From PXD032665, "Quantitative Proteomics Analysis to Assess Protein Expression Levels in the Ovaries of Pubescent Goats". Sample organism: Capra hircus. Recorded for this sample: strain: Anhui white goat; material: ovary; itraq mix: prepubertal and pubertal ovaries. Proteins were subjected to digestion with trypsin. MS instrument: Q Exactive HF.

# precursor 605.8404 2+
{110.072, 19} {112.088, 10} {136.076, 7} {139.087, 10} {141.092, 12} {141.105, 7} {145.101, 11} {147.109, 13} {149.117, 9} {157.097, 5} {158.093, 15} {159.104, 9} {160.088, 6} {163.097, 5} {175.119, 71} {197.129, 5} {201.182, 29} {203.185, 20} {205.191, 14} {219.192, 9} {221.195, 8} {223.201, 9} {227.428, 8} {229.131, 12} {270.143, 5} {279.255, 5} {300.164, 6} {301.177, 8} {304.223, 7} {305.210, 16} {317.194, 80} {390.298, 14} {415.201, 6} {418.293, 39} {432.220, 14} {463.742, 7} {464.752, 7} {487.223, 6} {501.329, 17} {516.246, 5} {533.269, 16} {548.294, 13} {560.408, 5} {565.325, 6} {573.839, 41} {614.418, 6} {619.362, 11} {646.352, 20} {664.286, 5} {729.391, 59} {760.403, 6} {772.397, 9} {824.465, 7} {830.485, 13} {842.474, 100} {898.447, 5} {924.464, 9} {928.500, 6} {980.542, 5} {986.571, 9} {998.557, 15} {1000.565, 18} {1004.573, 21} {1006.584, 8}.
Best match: [iTRAQ8plex]-LM[Oxidation]ITDAAR, confident
Theoretical neutral mass: 1209.6694 Da | Error: -2.6 ppm | Matched intensity: 42% | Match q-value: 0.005 | Precursor neutral mass: 1209.666 Da
Peak annotations:
175.119,y1 +R
317.194,y3 +AA
432.220,y4 +D
533.269,y5 +T
646.352,y6 +I
418.293,b1 +[iTRAQ8plex]-L
565.325,b2 +M[Oxidation]
158.093,y1-NH3
229.131,y2-NH3
300.164,y3-NH3
516.246,y5-NH3
729.391,y7-CH4SO
614.418,b3-CH4SO
390.298,a1
573.839,p-CH4SO++
112.088,Imm-R-NH3